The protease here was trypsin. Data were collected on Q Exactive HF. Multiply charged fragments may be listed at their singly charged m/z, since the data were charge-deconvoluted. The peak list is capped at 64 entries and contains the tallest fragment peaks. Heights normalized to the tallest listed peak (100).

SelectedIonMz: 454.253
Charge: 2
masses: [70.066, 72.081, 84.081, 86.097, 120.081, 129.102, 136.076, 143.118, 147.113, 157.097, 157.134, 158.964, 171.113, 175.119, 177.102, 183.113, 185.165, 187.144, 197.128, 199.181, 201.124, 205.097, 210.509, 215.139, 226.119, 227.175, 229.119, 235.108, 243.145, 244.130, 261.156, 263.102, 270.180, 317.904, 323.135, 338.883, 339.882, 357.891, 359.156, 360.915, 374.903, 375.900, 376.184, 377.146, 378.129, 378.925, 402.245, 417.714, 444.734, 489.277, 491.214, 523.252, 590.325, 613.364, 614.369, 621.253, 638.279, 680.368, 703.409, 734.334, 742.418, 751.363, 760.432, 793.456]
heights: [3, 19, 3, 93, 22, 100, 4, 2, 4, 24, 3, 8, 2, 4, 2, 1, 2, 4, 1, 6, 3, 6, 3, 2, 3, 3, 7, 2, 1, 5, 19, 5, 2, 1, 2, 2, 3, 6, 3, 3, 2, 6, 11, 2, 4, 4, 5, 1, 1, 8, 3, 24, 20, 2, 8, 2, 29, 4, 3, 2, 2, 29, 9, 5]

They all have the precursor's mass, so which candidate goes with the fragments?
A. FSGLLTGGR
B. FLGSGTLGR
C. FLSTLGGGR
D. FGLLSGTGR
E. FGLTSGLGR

E

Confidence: secure, 99%
Labelled peaks: 86.097 (imm. L/I), 120.081 (imm. F), 175.119 (y1), 177.102 (a2), 205.097 (b2), 402.245 (y4), 489.277 (y5), 590.325 (y6), 703.409 (y7), 742.418 (y8-H2O), 760.432 (y8)